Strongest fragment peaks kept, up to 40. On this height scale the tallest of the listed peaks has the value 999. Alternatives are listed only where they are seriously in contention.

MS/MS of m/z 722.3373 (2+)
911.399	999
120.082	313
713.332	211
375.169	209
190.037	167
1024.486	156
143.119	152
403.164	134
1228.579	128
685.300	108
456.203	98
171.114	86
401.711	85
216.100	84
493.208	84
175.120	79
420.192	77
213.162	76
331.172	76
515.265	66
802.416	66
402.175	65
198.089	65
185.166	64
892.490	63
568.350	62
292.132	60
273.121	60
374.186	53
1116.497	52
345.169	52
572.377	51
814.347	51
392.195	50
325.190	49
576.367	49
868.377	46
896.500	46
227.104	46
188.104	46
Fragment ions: 120.08 (imm F), 175.12 (y1), 188.10 (a2), 198.09 (b2-H2O), 216.10 (b2), 227.10 (PE internal), 273.12 (b3), 292.13 (SGF internal), 392.20 (a4), 403.16 (b4-NH3), 420.19 (b4), 456.20 (y7^2+), 515.27 (b5-H2O), 685.30 (y5), 713.33 (prec-H2O^2+), 814.35 (y6), 911.40 (y7), 1024.49 (y8), 1228.58 (y10)
Likeliest peptide: QSGFLPESMYER (confidence 0.99)
Modified residues: none | Theoretical neutral mass: 1442.6500 Da | Intensity explained: 63% | Protein: Chromodomain-helicase-DNA-binding protein 9 (CHD9, Q3L8U1) | Location: 2605-2616 | Residues whose order the peaks leave open: Q1-S2, S8-E11

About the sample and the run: Sample: Homo sapiens. Experimental condition: extract: whole proteome; method: triplex SILAC (light/medium/heavy), basic reversed-phase fractionation, Q Exactive; silac mix: light lenalidomide 1 uM, medium lenalidomide 10 uM, heavy DMSO; fraction: 01. Enzyme: trypsin. Fragmentation was carried out by HCD.